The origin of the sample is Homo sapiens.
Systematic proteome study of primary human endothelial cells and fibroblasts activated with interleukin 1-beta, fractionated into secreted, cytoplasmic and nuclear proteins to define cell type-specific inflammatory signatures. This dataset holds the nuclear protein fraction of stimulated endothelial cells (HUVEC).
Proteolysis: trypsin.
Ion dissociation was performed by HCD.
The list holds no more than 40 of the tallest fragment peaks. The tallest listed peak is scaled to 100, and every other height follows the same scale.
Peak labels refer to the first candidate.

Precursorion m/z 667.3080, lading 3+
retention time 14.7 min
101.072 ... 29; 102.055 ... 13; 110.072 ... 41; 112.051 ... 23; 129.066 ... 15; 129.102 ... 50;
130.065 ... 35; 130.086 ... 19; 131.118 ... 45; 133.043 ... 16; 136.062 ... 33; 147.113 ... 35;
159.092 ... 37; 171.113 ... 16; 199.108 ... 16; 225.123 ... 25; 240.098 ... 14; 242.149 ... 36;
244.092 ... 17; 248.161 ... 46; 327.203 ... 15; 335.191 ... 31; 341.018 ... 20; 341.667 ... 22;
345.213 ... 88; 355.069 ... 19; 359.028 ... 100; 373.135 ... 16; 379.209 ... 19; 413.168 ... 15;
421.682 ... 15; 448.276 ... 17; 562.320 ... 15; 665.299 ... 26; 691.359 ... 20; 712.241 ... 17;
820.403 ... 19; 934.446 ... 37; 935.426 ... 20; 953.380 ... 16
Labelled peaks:
129.102: y1-H2O
248.161: y2
110.072: immonium H
159.092: y3-H2O²⁺
934.446: y8
242.149: b2
147.113: y1
335.191: y3
101.072: immonium Q
665.299: b6
225.123: b2-NH3
691.359: y6
820.403: y7
130.086: y1-NH3
379.209: b3
244.092: internal NE
448.276: y4
953.380: b8
133.043: immonium C(cam)
373.135: internal NEE
562.320: y5
413.168: b7²⁺
102.055: immonium E
Rank 1: IQHN[Deamidated]GNC[Carbamidomethyl]QLNEENLSTK
Probability correct: 80%
Not ruled out: IQHNGN[Deamidated]C[Carbamidomethyl]QLNEENLSTK (prob. 15%)
Too few site-determining ions to place the modification firmly.
Taxon: Homo sapiens
Observed mass: 1998.902 Da